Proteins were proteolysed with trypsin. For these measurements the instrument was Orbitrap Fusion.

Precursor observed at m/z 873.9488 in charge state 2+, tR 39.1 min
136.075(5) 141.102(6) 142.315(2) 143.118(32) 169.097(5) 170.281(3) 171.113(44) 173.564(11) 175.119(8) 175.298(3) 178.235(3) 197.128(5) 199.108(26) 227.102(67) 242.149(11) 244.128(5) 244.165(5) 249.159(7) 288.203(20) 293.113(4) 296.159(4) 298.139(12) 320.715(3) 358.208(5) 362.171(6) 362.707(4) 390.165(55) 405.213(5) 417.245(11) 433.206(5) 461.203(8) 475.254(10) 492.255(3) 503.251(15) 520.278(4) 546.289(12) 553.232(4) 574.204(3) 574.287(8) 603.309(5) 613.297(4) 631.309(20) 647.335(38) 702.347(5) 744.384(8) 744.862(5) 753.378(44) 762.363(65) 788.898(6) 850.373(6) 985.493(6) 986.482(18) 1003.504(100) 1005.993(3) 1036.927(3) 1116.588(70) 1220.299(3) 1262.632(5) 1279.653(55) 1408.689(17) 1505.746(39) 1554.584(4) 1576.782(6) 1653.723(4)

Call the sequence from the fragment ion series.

Precursor m/z 873.9488 at 2+ works out to 1745.883 Da neutral mass.

y ions in order from the C-terminus, measured from water plus a proton (19.018):
y1 175.119: +156.101 = R
y2 288.203: +113.084 = L/I
y3 417.245: +129.042 = E
y4 546.289: +129.044 = E
y5 647.335: +101.046 = T
y6 762.363: +115.028 = D
y8 1003.504: +241.141 = maybe L/I + Q; order not shown
y9 1116.588: +113.084 = L/I
y10 1279.653: +163.065 = Y
y11 1408.689: +129.036 = E
y12 1505.746: +97.057 = P
y13 1576.782: +71.036 = A
Remaining mass between the last y ion and MH+: 170.11 = maybe A + V, or G + L/I; order not shown

b series, N-terminal residue first, counted from a proton (1.007):
b2 171.113: +170.106 = maybe A + V, or G + L/I; order not shown
b3 242.149: +71.036 = A
b? 631.309: +389.160 = residues left unassigned

Putting the steps together: [gap 170.106]APEYL[gap 241.141]DTEELR. This is not a full sequence. Any L could be I.

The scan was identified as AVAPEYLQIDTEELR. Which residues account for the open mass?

The gap of 170.106 is AV, calculated 170.106.
The gap of 241.141 is QI, calculated 241.143.
Total: 1745.884 Da calculated, 1745.883 Da from the precursor.

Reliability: 99%
Fragment annotation: 175.119 (y1) | 288.203 (y2) | 417.245 (y3) | 546.289 (y4) | 647.335 (y5) | 762.363 (y6) | 1003.504 (y8) | 1116.588 (y9) | 1279.653 (y10) | 1408.689 (y11) | 1505.746 (y12) | 753.378 (y12²⁺) | 1576.782 (y13) | 788.898 (y13²⁺) | 171.113 (b2) | 242.149 (b3) | 631.309 (b6) | 985.493 (y8-H2O) | 986.482 (y8-NH3) | 1262.632 (y10-NH3) | 744.862 (y12-NH3²⁺) | 613.297 (b6-H2O) | 143.118 (a2) | 603.309 (a6) | 141.102 (internal AP-CO) | 169.097 (internal AP) | 199.108 (internal PE-CO) | 227.102 (internal PE) | 293.113 (internal EY) | 298.139 (internal APE) | 390.165 (internal PEY) | 405.213 (internal YLQ) | 461.203 (internal APEY) | 503.251 (internal PEYL) | 136.075 (imm. Y)